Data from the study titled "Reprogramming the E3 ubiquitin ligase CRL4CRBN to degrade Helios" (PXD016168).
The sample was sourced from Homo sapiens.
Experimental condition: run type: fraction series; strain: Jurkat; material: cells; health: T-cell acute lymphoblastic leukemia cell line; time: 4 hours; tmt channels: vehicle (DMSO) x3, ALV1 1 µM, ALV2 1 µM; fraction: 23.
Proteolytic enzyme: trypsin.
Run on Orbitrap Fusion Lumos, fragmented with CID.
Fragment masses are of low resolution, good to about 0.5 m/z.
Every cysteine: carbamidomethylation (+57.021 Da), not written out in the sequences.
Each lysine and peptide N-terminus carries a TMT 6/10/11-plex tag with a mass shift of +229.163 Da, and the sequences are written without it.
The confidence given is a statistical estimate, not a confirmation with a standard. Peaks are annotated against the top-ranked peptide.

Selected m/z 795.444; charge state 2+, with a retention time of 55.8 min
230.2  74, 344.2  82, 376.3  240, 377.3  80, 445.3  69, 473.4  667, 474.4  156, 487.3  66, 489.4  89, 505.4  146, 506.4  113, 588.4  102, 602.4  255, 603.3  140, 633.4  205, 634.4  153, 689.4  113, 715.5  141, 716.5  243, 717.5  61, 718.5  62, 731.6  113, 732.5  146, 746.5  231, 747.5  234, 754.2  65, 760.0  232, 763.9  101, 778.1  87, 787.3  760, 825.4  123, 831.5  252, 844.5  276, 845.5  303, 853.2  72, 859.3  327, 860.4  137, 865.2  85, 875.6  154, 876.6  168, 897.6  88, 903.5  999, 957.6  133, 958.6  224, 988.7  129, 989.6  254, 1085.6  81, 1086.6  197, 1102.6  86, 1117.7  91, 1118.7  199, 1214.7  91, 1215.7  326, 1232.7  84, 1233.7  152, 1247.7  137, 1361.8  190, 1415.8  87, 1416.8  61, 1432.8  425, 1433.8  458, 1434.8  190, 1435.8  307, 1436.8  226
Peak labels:
* 344.2 = b1
* 376.3 = y1
* 377.3 = y1 13C
* 445.3 = a2
* 473.4 = b2
* 474.4 = b2 13C
* 487.3 = y2-18
* 505.4 = y2
* 602.4 = b3
* 633.4 = y3
* 715.5 = b4
* 746.5 = y4
* 787.3 = prec-17^2
* 844.5 = b5
* 875.6 = y5
* 957.6 = b6
* 988.7 = y6
* 1085.6 = b7
* 1117.7 = y7
* 1214.7 = b8
Putative peptide: NEELEIQEK 99%
Molecular formula: C63[13C]8H118N14[15N]2O24; Calculated mass: 1588.8714 Da; Intensity explained: 33%; Backbone bonds with an ion: 8 of 8; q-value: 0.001; Source protein: Claspin (CLSPN, Q9HAW4); Organism: Homo sapiens; Order taken from the database: none